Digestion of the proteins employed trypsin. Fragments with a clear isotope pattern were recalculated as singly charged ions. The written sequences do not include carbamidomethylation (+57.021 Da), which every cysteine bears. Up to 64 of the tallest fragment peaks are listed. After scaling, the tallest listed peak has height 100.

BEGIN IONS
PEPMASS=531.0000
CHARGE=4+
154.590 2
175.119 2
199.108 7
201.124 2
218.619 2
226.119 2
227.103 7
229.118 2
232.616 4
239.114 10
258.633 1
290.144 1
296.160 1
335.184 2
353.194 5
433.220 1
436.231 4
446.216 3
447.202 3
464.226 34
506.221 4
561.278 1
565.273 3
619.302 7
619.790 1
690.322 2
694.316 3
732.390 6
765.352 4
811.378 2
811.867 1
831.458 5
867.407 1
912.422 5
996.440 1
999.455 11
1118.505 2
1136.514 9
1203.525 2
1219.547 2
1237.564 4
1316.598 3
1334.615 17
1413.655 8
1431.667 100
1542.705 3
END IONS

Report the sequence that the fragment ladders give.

Taking the precursor at m/z 531.0000 with its charge of 4+, we get a neutral mass of 2119.971 Da.

The y-ion series, read from the C-terminus, with a start of 19.018 (water plus a proton):
y1 175.119: +156.101 = R
y3 436.231: +261.112 = a mass that would fit F + N
y4 565.273: +129.042 = E
y5 694.316: +129.043 = E
y6 765.352: +71.036 = A
y7 912.422: +147.070 = F
y8 999.455: +87.033 = S
y9 1136.514: +137.059 = H
y10 1237.564: +101.050 = T
y11 1334.615: +97.051 = P
y12 1431.667: +97.052 = P
Subtracting the last y ion from MH+: 689.31 = a gap, left open

The b-ion series, read from the N-terminus, with a start of 1.007 (one proton):
b2 239.114: +238.107 = a mass that would fit H + T
b4 464.226: +225.112 = a mass that would fit P + Q
b5 561.278: +97.052 = P
b6 690.322: +129.044 = E

That gives {238.107}{225.112}PEPPTHSFAEE{261.112}R; these steps do not settle the rest.

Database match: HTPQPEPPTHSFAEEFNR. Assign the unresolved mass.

HT accounts for the 238.107 gap (calc. 238.107).
PQ accounts for the 225.112 gap (calc. 225.111).
FN accounts for the 261.112 gap (calc. 261.111).
The whole peptide comes to 2119.971 Da, against 2119.971 measured.

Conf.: 99%
Explained peaks: 175.119 [y1+], 199.108 [int. TP], 218.619 [y3++], 226.119 [int. PQ], 227.103 [int. PE], 232.616 [b4++], 239.114 [b2+], 296.160 [int. PPT], 433.220 [int. PPTH], 436.231 [y3+], 446.216 [b4-H2O+], 447.202 [b4-NH3+], 464.226 [b4+], 561.278 [b5+], 565.273 [y4+], 690.322 [b6+], 694.316 [y5+], 765.352 [y6+], 867.407 [b8-NH3+], 912.422 [y7+], 999.455 [y8+], 1118.505 [y9-H2O+], 1136.514 [y9+], 1219.547 [y10-H2O+], 1237.564 [y10+], 1316.598 [y11-H2O+], 1334.615 [y11+], 1413.655 [y12-H2O+], 1431.667 [y12+], 1542.705 [y13-H2O+]